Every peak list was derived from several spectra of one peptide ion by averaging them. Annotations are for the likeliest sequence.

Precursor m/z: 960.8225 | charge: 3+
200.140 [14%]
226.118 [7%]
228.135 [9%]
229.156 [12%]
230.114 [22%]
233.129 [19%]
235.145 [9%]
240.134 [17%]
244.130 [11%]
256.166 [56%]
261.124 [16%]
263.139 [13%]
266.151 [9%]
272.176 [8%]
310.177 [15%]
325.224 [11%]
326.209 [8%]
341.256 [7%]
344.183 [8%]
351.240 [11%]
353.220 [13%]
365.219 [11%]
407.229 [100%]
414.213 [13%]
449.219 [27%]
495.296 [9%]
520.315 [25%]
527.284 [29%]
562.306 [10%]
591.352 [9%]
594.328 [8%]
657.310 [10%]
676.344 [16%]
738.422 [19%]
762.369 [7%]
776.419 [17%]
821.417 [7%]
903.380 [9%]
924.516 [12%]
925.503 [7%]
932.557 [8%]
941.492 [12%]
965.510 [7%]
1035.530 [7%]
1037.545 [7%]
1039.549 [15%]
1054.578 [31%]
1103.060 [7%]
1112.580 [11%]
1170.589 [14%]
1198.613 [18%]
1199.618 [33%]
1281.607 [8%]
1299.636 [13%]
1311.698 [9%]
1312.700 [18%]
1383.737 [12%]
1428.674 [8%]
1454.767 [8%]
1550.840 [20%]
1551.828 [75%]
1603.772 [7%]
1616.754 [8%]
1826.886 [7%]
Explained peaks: 310.177 (y2 +YK); 407.229 (y3 +P); 520.315 (y4 +L); 591.352 (y5 +A); 738.422 (y6 +F); 924.516 (y8 +SV); 1039.549 (y9 +D); 1170.589 (y10 +M); 1299.636 (y11 +E); 1428.674 (y12 +E); 1616.754 (y14 +ST); 1826.886 (y16 +PL); 1103.060 (y20++); 263.139 (b2 +YV); 449.219 (b3 +W); 562.306 (b4 +I); 676.344 (b5 +N); 941.492 (b8 +PPA); 1054.578 (b9 +I); 1281.607 (y11-H2O); 1037.545 (b9-NH3); 235.145 (a2); 266.151 (int(PPA)); 414.213 (int(WIN)); 657.310 (int(PLSTEE)); 925.503 (y8 M+1)
Top candidate: YVWINPPAIPLSTEEMDSVFALPYK [firm, 99%]
Matched intensity: 42%
Bonds covered: 17 of 24
Protein match: UPF0313 protein YgiQ (ygiQ, Q46861)
Location: 334-358
Organism: Escherichia coli

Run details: Sample origin: Escherichia coli. Spectra were acquired by HCD fragmentation.